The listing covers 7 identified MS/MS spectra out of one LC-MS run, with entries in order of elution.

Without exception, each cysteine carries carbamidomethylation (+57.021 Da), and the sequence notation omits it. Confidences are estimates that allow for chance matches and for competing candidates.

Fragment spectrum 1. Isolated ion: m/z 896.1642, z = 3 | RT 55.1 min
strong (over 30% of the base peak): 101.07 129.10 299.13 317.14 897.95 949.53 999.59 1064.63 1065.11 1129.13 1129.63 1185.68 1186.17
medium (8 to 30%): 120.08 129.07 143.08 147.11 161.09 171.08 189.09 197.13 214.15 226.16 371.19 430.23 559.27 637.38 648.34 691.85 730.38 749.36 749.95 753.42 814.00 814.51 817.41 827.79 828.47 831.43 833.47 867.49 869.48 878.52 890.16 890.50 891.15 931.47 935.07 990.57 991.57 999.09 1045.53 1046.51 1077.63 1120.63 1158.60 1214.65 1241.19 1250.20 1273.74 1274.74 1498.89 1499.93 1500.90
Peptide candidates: {"STQLEMQLEKPKPVKPVTFSTGIK": "confident"}
Mods: none
Species: Homo sapiens
Observed mass: 2685.471 Da
Stretches of unproven order: S1-T2, P11-K12, P13-V14, P16-V17, T18-I23
Identified fragments:
147.11 → y1
753.42 → y7
949.53 → y9
1077.63 → y10
1273.74 → y12
637.38 → y12++
1498.89 → y14
749.95 → y14++
814.00 → y15++
878.52 → y16++
935.07 → y17++
999.09 → y18++
1129.13 → y20++
1185.68 → y21++
833.47 → y22+++
189.09 → b2
317.14 → b3
430.23 → b4
559.27 → b5
869.48 → b15++
129.10 → y1-H2O
990.57 → y18-NH3++
1120.63 → y20-NH3++
1241.19 → y22-NH3++
171.08 → b2-H2O
299.13 → b3-H2O
161.09 → a2
890.16 → precursor-H2O+++
890.50 → precursor-NH3+++
197.13 → int. PV
226.16 → int. KP
371.19 → int. QLE
101.07 → imm Q
120.08 → imm F
814.51 → y15++ M+1
999.59 → y18++ M+1
1129.63 → y20++ M+1
1186.17 → y21++ M+1

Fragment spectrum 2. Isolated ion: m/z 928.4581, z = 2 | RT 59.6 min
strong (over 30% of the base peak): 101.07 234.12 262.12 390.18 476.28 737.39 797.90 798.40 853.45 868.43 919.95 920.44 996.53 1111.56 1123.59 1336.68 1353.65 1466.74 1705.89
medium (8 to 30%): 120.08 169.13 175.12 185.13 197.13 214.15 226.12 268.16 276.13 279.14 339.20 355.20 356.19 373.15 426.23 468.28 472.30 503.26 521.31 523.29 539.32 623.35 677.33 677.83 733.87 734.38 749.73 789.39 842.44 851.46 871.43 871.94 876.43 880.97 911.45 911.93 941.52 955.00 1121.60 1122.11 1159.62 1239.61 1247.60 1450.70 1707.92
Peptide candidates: {"NFQLNQDKMNFSTLR": "confident"}
Mods: none
Species: Homo sapiens
Observed mass: 1854.902 Da
Stretches of unproven order: S12-L14
Identified fragments:
175.12 → y1
476.28 → y4
623.35 → y5
737.39 → y6
868.43 → y7
996.53 → y8
1111.56 → y9
1239.61 → y10
1353.65 → y11
677.33 → y11++
1466.74 → y12
733.87 → y12++
797.90 → y13++
871.43 → y14++
262.12 → b2
390.18 → b3
503.26 → b4
789.39 → y13-NH3++
373.15 → b3-NH3
234.12 → a2
919.95 → precursor-NH3++
276.13 → int. FQ
356.19 → int. QLN
101.07 → imm Q
120.08 → imm F
677.83 → y11++ M+1
734.38 → y12++ M+1
798.40 → y13++ M+1
871.94 → y14++ M+1
920.44 → precursor-NH3++ M+1

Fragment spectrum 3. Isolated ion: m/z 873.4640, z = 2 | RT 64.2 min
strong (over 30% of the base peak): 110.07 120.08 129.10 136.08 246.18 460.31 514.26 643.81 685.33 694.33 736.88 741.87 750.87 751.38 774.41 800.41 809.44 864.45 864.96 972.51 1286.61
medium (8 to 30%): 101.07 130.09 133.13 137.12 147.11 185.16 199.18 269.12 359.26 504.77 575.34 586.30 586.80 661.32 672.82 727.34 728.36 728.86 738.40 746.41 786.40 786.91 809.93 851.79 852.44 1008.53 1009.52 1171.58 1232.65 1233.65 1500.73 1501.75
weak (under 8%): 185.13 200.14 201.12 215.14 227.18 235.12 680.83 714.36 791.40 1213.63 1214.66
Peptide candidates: {"ERIDFLPHYDTLVK": "probable"}
Mods: none
Species: Homo sapiens
Observed mass: 1744.913 Da
Stretches of unproven order: E1-D4, P7-H8
Identified fragments:
147.11 → y1
246.18 → y2
359.26 → y3
460.31 → y4
575.34 → y5
738.40 → y6
972.51 → y8
1232.65 → y10
514.26 → b4
661.32 → b5
774.41 → b6
1008.53 → b8
504.77 → b8++
1171.58 → b9
586.30 → b9++
1286.61 → b10
643.81 → b10++
694.33 → b11++
1500.73 → b12
750.87 → b12++
800.41 → b13++
129.10 → y1-H2O
130.09 → y1-NH3
1214.66 → y10-H2O
269.12 → b2-NH3
685.33 → b11-H2O++
741.87 → b12-H2O++
791.40 → b13-H2O++
864.45 → precursor-H2O++
864.96 → precursor-NH3++
215.14 → int. TL
235.12 → int. PH
727.34 → int. PHYDTL
110.07 → imm H
120.08 → imm F
136.08 → imm Y
751.38 → b12++ M+1
1233.65 → y10 M+1
1501.75 → b12 M+1

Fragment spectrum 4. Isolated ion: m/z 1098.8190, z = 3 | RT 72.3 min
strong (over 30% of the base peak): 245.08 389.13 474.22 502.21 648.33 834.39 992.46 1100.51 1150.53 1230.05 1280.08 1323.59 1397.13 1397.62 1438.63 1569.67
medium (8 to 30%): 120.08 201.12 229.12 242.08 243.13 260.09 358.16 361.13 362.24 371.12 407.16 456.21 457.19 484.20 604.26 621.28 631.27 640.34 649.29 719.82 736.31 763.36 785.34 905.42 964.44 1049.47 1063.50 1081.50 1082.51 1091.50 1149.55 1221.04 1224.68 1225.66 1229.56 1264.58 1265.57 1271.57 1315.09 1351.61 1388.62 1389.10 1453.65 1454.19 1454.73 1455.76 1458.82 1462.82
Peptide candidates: {"GSDELFSTCVTNGPFIMSSNSASAAN(deam)GNDSKK": "confident"}
Mods: deamidation on N26
Species: Homo sapiens
Observed mass: 3293.435 Da
Stretches of unproven order: G1-D3, V10-T11, N12-I16, G27-D29, S30-K32
Identified fragments:
362.24 → y3
648.33 → y6
763.36 → y7
834.39 → y8
905.42 → y9
992.46 → y10
1063.50 → y11
1150.53 → y12
1264.58 → y13
1351.61 → y14
1438.63 → y15
719.82 → y15++
1569.67 → y16
785.34 → y16++
1049.47 → y21++
1149.55 → y23++
1229.56 → y24++
1280.08 → y25++
1323.59 → y26++
1397.13 → y27++
1453.65 → y28++
260.09 → b3
389.13 → b4
502.21 → b5
649.29 → b6
736.31 → b7
1091.50 → y22-NH3++
1221.04 → y24-NH3++
1271.57 → y25-NH3++
1315.09 → y26-NH3++
1388.62 → y27-NH3++
242.08 → b3-H2O
371.12 → b4-H2O
484.20 → b5-H2O
631.27 → b6-H2O
474.22 → a5
621.28 → a6
201.12 → int. VT
243.13 → int. EL
245.08 → int. DE
358.16 → int. DEL
120.08 → imm F
1230.05 → y24++ M+1
1397.62 → y27++ M+1

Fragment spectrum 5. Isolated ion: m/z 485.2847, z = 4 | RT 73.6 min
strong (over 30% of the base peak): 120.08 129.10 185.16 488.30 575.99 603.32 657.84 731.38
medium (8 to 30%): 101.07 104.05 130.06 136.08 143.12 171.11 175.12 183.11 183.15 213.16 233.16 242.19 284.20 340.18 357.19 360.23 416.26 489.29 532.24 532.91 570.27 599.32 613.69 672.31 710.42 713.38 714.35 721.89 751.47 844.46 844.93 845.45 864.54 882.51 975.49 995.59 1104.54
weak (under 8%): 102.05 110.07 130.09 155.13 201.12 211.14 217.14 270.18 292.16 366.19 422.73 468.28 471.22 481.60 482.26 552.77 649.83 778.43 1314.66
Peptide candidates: {"VLGLIKPLEMLQDQGKR": "confident"}
Mods: none
Species: Homo sapiens
Observed mass: 1937.110 Da
Stretches of unproven order: P7-L8, E9-M10, D13-Q14, G15-K16
Identified fragments:
175.12 → y1
360.23 → y3
603.32 → y5
731.38 → y6
366.19 → y6++
844.46 → y7
422.73 → y7++
1104.54 → y9
552.77 → y9++
657.84 → y11++
721.89 → y12++
481.60 → y12+++
778.43 → y13++
575.99 → y15+++
613.69 → y16+++
213.16 → b2
270.18 → b3
882.51 → b16++
714.35 → y6-NH3
357.19 → y6-H2O++
185.16 → a2
242.19 → a3
143.12 → int. LG-CO
171.11 → int. LG
183.15 → int. PL-CO
211.14 → int. PL
284.20 → int. LGL
340.18 → int. PLE
468.28 → int. KPLE
101.07 → imm Q
102.05 → imm E
104.05 → imm M

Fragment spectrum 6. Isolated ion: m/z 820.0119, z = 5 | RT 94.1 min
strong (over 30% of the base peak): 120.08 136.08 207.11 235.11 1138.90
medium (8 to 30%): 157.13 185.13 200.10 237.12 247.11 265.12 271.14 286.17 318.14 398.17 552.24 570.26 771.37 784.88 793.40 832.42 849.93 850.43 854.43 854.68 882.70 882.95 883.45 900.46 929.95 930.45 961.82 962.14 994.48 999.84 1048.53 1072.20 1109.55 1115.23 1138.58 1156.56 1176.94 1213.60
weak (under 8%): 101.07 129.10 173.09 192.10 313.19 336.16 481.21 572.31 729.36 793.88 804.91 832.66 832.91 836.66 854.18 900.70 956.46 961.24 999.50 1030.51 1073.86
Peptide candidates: {"SFYTAIAQAFLSNEKLPNLECIQNANKGTHTSLMQR": "probable"}
Mods: only the fixed ones
Species: Homo sapiens
Observed mass: 4095.023 Da
Stretches of unproven order: S1-F2, T4-A5, A7-Q8, S12-L16, P17-L19, N24-K27, G28-R36
Identified fragments:
1030.51 → y9
729.36 → y13++
793.40 → y14++
849.93 → y15++
929.95 → y16++
994.48 → y17++
1156.56 → y20++
771.37 → y20+++
961.82 → y25+++
999.50 → y26+++
1048.53 → y27+++
1072.20 → y28+++
1138.58 → y30+++
235.11 → b2
398.17 → b3
570.26 → b5
854.43 → y7-H2O
956.46 → y8-NH3
784.88 → y14-NH3++
481.21 → b4-H2O
552.24 → b5-H2O
207.11 → a2
157.13 → int. AI-CO
173.09 → int. TA
185.13 → int. AI
200.10 → int. AQ
237.12 → int. YT-CO
247.11 → int. YT-H2O
265.12 → int. YT
271.14 → int. AQA
286.17 → int. TAI
313.19 → int. IAQ
318.14 → int. YTA-H2O
336.16 → int. YTA
101.07 → imm Q
120.08 → imm F
136.08 → imm Y
850.43 → y15++ M+1
930.45 → y16++ M+1

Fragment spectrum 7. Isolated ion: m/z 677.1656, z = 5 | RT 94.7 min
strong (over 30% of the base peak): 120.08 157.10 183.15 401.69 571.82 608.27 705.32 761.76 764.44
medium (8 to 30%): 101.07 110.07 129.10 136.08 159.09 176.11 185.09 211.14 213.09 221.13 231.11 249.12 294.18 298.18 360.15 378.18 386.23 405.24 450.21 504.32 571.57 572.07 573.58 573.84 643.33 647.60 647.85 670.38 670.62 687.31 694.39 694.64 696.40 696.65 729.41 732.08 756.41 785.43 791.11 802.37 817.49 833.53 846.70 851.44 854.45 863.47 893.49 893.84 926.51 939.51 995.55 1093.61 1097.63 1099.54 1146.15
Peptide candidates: {"FTFPDPPPLSPPVLGLHGVTFGYQGQKPLFK": "probable"}
Mods: none
Species: Homo sapiens
Observed mass: 3380.792 Da
Stretches of unproven order: F1-T2, F3-D5, P8-S10, P12-V13, L14-H17, G18-Q24, G25-K27, P28-L29, F30-K31
Identified fragments:
294.18 → y2
504.32 → y4
817.49 → y7
785.43 → y14++
995.55 → y18++
1093.61 → y20++
729.41 → y20+++
761.76 → y21+++
249.12 → b2
608.27 → b5
705.32 → b6
802.37 → b7
1099.54 → b10
129.10 → y1-H2O
231.11 → b2-H2O
378.18 → b3-H2O
687.31 → b6-H2O
221.13 → a2
157.10 → int. GV
183.15 → int. PL-CO
185.09 → int. SP
211.14 → int. PL
213.09 → int. PD
298.18 → int. PLS
360.15 → int. FPD
101.07 → imm Q
110.07 → imm H
120.08 → imm F
136.08 → imm Y

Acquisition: The origin of the sample is Homo sapiens. Sample conditions: extract: whole proteome; method: triplex SILAC (light/medium/heavy), basic reversed-phase fractionation, Q Exactive; silac mix: light lenalidomide 1 uM, medium lenalidomide 10 uM, heavy DMSO; fraction: 12. The proteins had been digested by trypsin. The fragments were produced by HCD.